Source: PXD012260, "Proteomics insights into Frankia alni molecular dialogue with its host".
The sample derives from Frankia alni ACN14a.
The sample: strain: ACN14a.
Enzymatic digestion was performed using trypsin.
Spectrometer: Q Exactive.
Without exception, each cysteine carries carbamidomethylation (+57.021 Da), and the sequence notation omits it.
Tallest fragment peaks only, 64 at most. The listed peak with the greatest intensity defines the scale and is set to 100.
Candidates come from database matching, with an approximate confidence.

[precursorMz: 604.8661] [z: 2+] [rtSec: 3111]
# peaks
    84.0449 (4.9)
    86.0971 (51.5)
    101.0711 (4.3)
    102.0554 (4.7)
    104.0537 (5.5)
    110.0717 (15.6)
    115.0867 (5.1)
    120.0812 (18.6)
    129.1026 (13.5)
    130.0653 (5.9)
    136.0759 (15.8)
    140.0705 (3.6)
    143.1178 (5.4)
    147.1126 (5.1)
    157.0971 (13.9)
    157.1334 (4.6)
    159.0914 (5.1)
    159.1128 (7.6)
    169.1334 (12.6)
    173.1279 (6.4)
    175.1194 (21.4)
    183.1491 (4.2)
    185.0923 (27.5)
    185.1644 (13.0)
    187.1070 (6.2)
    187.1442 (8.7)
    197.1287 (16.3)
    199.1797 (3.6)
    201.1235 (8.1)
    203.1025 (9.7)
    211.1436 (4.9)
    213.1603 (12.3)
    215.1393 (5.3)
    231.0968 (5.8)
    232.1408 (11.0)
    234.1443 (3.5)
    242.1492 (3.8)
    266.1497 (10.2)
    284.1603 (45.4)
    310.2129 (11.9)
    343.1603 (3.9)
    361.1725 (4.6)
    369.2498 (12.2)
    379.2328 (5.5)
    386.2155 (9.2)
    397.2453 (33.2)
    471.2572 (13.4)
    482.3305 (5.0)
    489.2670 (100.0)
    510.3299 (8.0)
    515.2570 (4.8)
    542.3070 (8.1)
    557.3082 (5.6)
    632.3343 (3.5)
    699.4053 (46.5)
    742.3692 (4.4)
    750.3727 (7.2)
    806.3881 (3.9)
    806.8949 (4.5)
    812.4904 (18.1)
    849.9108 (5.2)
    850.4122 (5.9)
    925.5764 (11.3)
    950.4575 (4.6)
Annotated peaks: y1 = 147.1126, y2 = 234.1443, y5 = 489.2670, y7 = 699.4053, y8 = 812.4904, y9 = 925.5764, b2 = 185.0923, b3 = 284.1603, b4 = 397.2453, b5 = 510.3299, y1-H2O = 129.1026, y5-H2O = 471.2572, b3-H2O = 266.1497, b4-H2O = 379.2328, a2 = 157.0971, a4 = 369.2498, int. PV-CO = 169.1334, int. LP-CO = 183.1491, int. VL-CO = 185.1644, int. PV = 197.1287, int. LP = 211.1436, int. VL = 213.1603, int. PVL = 310.2129, int. PGTS = 343.1603, Imm-L/I = 86.0971
Best candidate: SPVLLPIPGTSK [99%]
Formula: C56H97N13O16
Precursor mass error: +0.0 ppm
Share of listed intensity explained: 65%
Backbone bonds with an ion: 7 of 11
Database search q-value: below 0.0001
From protein: Oxidoreductase (FRAAL4777, Q0RGG9)
Observed mass: 1207.718 Da
Residues whose order the peaks leave open: S1-P2, P6-I7, P8-T10